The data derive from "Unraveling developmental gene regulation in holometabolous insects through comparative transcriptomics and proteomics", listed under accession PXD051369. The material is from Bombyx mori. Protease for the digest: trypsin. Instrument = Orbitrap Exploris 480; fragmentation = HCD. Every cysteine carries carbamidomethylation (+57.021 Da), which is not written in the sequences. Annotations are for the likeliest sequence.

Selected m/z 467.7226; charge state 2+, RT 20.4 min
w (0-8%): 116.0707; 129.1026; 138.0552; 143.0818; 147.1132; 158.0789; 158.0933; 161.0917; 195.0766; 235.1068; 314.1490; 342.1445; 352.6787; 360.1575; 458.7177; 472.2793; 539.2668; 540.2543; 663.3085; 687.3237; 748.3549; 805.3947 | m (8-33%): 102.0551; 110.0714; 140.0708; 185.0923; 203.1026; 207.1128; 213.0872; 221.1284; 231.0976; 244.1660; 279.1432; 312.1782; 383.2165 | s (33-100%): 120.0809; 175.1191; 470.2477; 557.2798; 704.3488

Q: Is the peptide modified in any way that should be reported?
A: No, nothing to report.

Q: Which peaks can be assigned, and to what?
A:
- 175.1191: y1
- 312.1782: y2
- 383.2165: y3
- 470.2477: y4
- 557.2798: y5
- 279.1432: y5++
- 704.3488: y6
- 352.6787: y6++
- 805.3947: y7
- 231.0976: b2
- 158.0933: y1-NH3
- 539.2668: y5-H2O
- 540.2543: y5-NH3
- 687.3237: y6-NH3
- 213.0872: b2-H2O
- 360.1575: b3-H2O
- 102.0551: a1
- 203.1026: a2
- 458.7177: p-H2O++
- 207.1128: internal FS-CO
- 235.1068: internal FS
- 110.0714: imm. H
- 120.0809: imm. F

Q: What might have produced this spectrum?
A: ETFSSAHR
Confidence in the match: 99%

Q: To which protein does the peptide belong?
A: 6-pyruvoyl tetrahydrobiopterin synthase (692791, Q2F6C9), residues 13 to 20 (other genes whose proteins hold it: 1).

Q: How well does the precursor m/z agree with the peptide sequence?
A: Since the calculated m/z is 467.7225, the error works out to +0.2 ppm.

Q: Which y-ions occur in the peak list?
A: y1, y2, y3, y4, y5, y6 and y7.

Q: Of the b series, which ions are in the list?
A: b2.